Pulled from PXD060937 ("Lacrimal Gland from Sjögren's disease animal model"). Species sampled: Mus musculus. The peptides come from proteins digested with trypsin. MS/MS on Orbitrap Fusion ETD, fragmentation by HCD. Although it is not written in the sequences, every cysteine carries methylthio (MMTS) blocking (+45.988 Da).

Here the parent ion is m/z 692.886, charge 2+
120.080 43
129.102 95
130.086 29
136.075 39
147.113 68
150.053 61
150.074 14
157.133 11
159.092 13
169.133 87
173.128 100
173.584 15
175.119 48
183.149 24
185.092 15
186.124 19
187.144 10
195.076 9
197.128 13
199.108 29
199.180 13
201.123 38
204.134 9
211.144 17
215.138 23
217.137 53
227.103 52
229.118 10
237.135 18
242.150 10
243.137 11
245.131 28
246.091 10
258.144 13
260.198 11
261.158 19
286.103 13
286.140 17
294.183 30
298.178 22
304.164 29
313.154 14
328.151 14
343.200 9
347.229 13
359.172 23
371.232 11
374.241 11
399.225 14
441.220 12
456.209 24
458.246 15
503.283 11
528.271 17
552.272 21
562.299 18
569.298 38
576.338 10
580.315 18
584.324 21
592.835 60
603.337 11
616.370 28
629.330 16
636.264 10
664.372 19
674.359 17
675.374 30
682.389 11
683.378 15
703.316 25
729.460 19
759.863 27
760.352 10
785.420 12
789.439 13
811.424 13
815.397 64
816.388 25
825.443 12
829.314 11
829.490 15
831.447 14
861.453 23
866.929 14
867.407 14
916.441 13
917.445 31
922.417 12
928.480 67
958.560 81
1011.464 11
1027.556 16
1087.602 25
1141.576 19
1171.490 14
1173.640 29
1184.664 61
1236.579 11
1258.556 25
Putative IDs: {"TVPETQILELNK": "high"}
Mods: none
Calculated mass: 1383.7609 Da
Share of listed intensity explained: 32%
Protein: Melanophilin (Mlph, Q91V27)
Protein positions: 334-345
Observed mass: 1383.757 Da
Ions assigned:
129.102 y1-H2O
130.086 y1-NH3
147.113 y1
173.128 a2
201.123 b2
261.158 y2
298.178 b3
328.151 internal PET
343.200 internal TQI
374.241 y3
456.209 internal PETQ
503.283 y4
528.271 b5
569.298 internal PETQI
584.324 y10-NH3²⁺
592.835 y10²⁺
616.370 y5
729.460 y6
958.560 y8
1087.602 y9
1184.664 y10
Further peaks fit a co-eluting peptide: IMNVIGEPIDER (2+), giving y1 175.119, b2 245.131, y2 304.164, b4 458.246, y5 629.330, y7 815.397, y8 928.480